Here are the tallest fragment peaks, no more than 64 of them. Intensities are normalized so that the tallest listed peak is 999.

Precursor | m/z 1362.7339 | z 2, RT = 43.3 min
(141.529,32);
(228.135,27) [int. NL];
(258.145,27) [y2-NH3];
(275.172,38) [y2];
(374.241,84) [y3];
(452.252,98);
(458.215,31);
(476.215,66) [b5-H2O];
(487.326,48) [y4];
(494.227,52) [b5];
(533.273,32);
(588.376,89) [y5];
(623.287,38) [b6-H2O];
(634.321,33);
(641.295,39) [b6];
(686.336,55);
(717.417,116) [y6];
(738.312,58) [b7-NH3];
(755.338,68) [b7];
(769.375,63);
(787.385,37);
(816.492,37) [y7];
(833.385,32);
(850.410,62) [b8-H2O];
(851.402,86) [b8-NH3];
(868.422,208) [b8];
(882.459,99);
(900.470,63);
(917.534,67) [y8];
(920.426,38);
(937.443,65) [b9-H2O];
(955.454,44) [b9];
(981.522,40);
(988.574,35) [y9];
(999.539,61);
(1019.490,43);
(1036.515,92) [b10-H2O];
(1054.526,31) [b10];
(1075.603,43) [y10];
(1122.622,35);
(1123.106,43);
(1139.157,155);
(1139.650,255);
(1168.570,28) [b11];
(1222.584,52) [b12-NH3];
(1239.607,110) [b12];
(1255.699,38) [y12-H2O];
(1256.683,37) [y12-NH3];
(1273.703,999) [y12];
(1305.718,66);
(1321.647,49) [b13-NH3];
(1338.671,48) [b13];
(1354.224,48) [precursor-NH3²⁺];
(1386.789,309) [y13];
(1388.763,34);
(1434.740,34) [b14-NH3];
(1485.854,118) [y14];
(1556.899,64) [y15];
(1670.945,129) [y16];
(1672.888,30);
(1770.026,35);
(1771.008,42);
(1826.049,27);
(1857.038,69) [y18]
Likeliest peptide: AYTSAFNLSVNAVIPTSATVETIVQK, 99%
PTMs: none
Mass error: +5.5 ppm
Share of listed intensity explained: 71%
Bond coverage: 19 of 25
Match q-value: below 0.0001
From protein: Large ribosomal subunit protein uL10 (rpl10, Q6M0L1)
Position in protein: 225-250

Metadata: Species listed for the study: Nitratidesulfovibrio vulgaris str. Hildenborough and Methanococcus maripaludis S2. The sample: treatment: monoculture; material: whole cells; medium: CCMA medium, anaerobic, 37 °C; time: stationary phase. Digestion: trypsin. Spectra were acquired by HCD fragmentation; the instrument was Orbitrap Exploris 480.